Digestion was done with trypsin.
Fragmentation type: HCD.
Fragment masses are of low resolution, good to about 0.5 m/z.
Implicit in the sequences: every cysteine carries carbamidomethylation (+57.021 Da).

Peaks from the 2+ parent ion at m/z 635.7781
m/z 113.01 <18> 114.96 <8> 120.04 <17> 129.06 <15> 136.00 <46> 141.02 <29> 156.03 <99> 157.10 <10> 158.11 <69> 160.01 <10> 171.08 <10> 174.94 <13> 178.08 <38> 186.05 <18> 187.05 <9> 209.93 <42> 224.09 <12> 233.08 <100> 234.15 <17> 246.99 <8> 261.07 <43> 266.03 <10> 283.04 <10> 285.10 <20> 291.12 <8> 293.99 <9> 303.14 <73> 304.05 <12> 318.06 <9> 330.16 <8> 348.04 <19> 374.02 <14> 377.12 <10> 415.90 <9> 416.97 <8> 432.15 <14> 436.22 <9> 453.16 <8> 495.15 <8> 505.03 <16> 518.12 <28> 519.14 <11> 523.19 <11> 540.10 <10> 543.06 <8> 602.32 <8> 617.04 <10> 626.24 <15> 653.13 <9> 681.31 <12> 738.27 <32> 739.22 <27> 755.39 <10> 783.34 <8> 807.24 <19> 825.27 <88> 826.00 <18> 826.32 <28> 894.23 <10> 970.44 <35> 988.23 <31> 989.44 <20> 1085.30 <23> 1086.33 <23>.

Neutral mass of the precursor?
Using (m/z − 1.00728) × 2, the mass is 1269.542 Da.

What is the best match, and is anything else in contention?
{"NAPYSGYSGAFH": 0.99}

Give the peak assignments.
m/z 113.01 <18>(unknown) 114.96 <8>(unknown) 120.04 <17>(imm F) 129.06 <15>(unknown) 136.00 <46>(imm Y) 141.02 <29>(unknown) 156.03 <99>(y1) 157.10 <10>(unknown) 158.11 <69>(a2) 160.01 <10>(unknown) 171.08 <10>(unknown) 174.94 <13>(unknown) 178.08 <38>(unknown) 186.05 <18>(b2) 187.05 <9>(unknown) 209.93 <42>(unknown) 224.09 <12>(unknown) 233.08 <100>(unknown) 234.15 <17>(unknown) 246.99 <8>(unknown) 261.07 <43>(unknown) 266.03 <10>(b3-NH3) 283.04 <10>(b3) 285.10 <20>(y2-H2O) 291.12 <8>(unknown) 293.99 <9>(unknown) 303.14 <73>(y2) 304.05 <12>(unknown) 318.06 <9>(unknown) 330.16 <8>(unknown) 348.04 <19>(unknown) 374.02 <14>(y3) 377.12 <10>(unknown) 415.90 <9>(unknown) 416.97 <8>(unknown) 432.15 <14>(unknown) 436.22 <9>(unknown) 453.16 <8>(unknown) 495.15 <8>(y9++) 505.03 <16>(unknown) 518.12 <28>(y5) 519.14 <11>(y5 iso1) 523.19 <11>(unknown) 540.10 <10>(unknown) 543.06 <8>(y10++) 602.32 <8>(unknown) 617.04 <10>(unknown) 626.24 <15>(unknown) 653.13 <9>(unknown) 681.31 <12>(y6) 738.27 <32>(y7) 739.22 <27>(unknown) 755.39 <10>(unknown) 783.34 <8>(unknown) 807.24 <19>(y8-H2O) 825.27 <88>(y8) 826.00 <18>(unknown) 826.32 <28>(unknown) 894.23 <10>(unknown) 970.44 <35>(unknown) 988.23 <31>(y9) 989.44 <20>(unknown) 1085.30 <23>(y10) 1086.33 <23>(unknown).

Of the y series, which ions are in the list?
y1, y2, y3, y5, y6, y7, y8, y9 and y10.

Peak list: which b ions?
b2 and b3.